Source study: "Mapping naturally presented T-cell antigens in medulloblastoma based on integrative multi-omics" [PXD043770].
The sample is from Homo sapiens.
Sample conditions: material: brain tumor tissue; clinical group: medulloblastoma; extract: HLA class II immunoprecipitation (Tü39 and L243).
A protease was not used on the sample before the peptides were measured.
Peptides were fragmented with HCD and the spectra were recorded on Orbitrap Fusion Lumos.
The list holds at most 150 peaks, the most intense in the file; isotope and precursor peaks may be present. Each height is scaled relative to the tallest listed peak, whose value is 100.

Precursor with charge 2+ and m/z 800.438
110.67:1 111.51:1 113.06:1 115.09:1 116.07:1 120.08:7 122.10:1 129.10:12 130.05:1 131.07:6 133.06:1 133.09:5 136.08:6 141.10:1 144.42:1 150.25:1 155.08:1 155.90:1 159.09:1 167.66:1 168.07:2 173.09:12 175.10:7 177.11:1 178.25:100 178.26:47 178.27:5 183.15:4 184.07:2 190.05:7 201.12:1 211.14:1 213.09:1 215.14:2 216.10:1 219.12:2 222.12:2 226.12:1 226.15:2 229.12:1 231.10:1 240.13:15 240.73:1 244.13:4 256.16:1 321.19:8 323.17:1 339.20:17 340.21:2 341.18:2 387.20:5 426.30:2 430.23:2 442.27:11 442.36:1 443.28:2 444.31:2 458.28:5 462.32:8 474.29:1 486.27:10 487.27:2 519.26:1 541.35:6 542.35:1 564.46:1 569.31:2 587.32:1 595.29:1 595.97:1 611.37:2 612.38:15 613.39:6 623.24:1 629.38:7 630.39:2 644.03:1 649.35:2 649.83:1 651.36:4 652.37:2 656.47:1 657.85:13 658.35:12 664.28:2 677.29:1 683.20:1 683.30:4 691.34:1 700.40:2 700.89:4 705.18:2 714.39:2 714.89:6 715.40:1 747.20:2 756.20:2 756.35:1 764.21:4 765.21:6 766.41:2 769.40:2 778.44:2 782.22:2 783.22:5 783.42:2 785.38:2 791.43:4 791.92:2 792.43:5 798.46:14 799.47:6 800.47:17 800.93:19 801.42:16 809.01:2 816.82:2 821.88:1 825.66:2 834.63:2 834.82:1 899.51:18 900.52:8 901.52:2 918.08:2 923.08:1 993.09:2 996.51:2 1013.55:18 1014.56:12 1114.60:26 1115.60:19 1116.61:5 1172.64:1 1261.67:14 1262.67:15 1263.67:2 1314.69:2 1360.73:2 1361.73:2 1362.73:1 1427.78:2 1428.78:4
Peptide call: [-17.0265]-QKVFTNTWAVRIPG
Probability correct: 0.99
Calculated monoisotopic mass: 1598.8569 Da; Matched intensity: 44%; Backbone bonds with an ion: 11 of 13; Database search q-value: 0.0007; Protein: Furin (FURIN, P09958); Location: 27-40; Measured neutral mass: 1598.861 Da; Order taken from the database: Q1-K2, P13-G14
Fragment annotation: 120.08 F immonium, 155.08 y2-H2O, 159.09 W immonium, 173.09 y2, 222.12 b2-H2O, 240.13 b2, 321.19 b3-H2O, 339.20 b3, 340.21 b3 isotope, 442.27 y4, 443.28 y4 isotope, 458.28 a4, 486.27 b4, 487.27 b4 isotope, 541.35 y5, 542.35 y5 isotope, 569.31 b5-H2O, 587.32 b5, 612.38 y6, 613.39 y6 isotope, 657.85 b11++, 658.35 b11++ isotope, 714.39 b12++, 785.38 b7-NH3, 791.43 precursor-H2O++, 798.46 y7, 799.47 y7 isotope, 899.51 y8, 900.52 y8 isotope, 901.52 y8 2nd isotope, 1013.55 y9, 1014.56 y9 isotope, 1114.60 y10, 1115.60 y10 isotope, 1116.61 y10 2nd isotope, 1261.67 y11, 1262.67 y11 isotope, 1263.67 y11 2nd isotope, 1314.69 b11, 1360.73 y12, 1361.73 y12 isotope, 1362.73 y12 2nd isotope, 1427.78 b12